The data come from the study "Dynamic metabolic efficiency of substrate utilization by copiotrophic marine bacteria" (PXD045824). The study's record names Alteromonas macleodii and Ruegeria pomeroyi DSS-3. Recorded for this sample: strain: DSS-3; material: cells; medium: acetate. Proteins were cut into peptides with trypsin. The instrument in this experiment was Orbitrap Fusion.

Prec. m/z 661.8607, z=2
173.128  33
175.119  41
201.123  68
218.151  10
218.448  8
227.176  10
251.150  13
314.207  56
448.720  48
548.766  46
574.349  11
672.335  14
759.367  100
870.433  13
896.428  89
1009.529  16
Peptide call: SLIIHSASTTHR
ID confidence: 0.99
Theoretical neutral mass: 1321.7102 Da
Matched intensity: 85%
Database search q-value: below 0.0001
Taxon: Ruegeria pomeroyi
Observed mass: 1321.707 Da
Identified fragments: {"y1": 175.12, "y6": 672.34, "y7": 759.37, "y8": 896.43, "y8++": 448.72, "y9": 1009.53, "b2": 201.12, "b3": 314.21, "a2": 173.13, "int. LI": 227.18, "int. IH": 251.15}